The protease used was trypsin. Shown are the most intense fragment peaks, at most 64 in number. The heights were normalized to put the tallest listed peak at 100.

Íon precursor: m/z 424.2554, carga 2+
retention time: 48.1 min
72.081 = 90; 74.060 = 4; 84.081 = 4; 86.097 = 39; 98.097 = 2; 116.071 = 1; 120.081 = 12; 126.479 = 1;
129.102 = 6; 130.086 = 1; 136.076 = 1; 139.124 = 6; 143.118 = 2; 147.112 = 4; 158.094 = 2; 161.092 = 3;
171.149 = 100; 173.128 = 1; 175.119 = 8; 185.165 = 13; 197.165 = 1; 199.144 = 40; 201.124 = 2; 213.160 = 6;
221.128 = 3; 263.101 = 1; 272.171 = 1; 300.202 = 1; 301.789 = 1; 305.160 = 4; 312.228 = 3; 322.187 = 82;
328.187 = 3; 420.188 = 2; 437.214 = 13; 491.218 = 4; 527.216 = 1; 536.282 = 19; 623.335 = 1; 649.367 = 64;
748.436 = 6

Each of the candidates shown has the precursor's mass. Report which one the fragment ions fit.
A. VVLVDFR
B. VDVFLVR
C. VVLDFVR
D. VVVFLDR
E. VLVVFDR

A, that is, VVLVDFR. The number of matched b and y ions is 8 for A, 2 for B, 6 for C, 4 for D and 6 for E.

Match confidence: almost certain, 99%
Peak identities:
mz,ion
72.081,immonium V
86.097,immonium L/I
120.081,immonium F
158.094,y1-NH3+
171.149,a2+
175.119,y1+
185.165,internal VL-CO
199.144,b2+
213.160,internal VL
263.101,internal DF
305.160,y2-NH3+
312.228,b3+
322.187,y2+
328.187,internal LVD
420.188,y3-NH3+
437.214,y3+
536.282,y4+
649.367,y5+
748.436,y6+